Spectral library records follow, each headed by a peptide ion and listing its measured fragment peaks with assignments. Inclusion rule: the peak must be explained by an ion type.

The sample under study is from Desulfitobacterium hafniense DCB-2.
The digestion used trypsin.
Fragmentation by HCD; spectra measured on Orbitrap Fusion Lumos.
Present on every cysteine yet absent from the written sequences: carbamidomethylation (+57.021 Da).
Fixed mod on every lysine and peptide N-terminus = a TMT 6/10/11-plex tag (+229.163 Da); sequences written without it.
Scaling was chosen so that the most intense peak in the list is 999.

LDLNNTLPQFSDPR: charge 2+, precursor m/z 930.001
158.093 | 30 (y1-17),
175.120 | 243 (y1),
226.120 | 50 (int(PQ)),
230.171 | 125 (cleaved tag),
254.162 | 40 (y2-18),
255.146 | 106 (y2-17),
272.173 | 999 (y2),
315.261 | 41 (a1),
343.256 | 50 (b1),
373.189 | 16 (int(PQF)),
458.284 | 206 (b2),
543.373 | 13 (a3),
571.369 | 42 (b3),
575.249 | 39 (int(PQFSD)),
657.417 | 14 (a4),
685.412 | 65 (b4),
771.460 | 25 (a5),
799.455 | 98 (b5),
846.414 | 17 (y7),
872.508 | 57 (a6),
882.493 | 53 (b6-18),
900.503 | 110 (b6),
985.593 | 27 (a7),
986.595 | 29 (a7 iso1),
995.577 | 21 (b7-18),
1013.588 | 52 (b7),
1014.590 | 56 (b7 iso1)
Assignment confidence: 0.99

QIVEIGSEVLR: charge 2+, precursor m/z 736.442
102.055 | 96 (E immonium),
158.093 | 133 (y1-17),
175.120 | 504 (y1),
230.171 | 999 (cleaved tag),
271.177 | 88 (y2-17),
330.235 | 293 (a1),
358.230 | 662 (b1),
387.273 | 188 (y3),
443.320 | 123 (a2),
471.315 | 322 (b2),
570.383 | 272 (b3),
660.370 | 164 (y6),
699.425 | 525 (b4),
727.927 | 102 (prec-17^2),
773.453 | 346 (y7),
812.509 | 209 (b5),
869.532 | 151 (b6),
902.495 | 271 (y8),
938.553 | 86 (b7-18),
956.565 | 111 (b7),
1001.563 | 414 (y9),
1067.594 | 117 (b8-18),
1085.605 | 301 (b8),
1114.647 | 433 (y10)
Assignment confidence: 0.99

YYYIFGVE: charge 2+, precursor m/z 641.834
102.055 | 60 (E immonium),
120.081 | 493 (F immonium),
136.076 | 185 (Y immonium),
148.061 | 235 (y1),
157.097 | 59 (int(GV)),
230.171 | 501 (cleaved tag),
365.240 | 91 (a1),
393.235 | 279 (b1),
528.303 | 127 (a2),
556.298 | 591 (b2),
691.367 | 248 (a3),
719.362 | 999 (b3),
804.451 | 162 (a4),
832.446 | 587 (b4),
979.515 | 165 (b5),
1036.535 | 127 (b6)
Assignment confidence: 0.99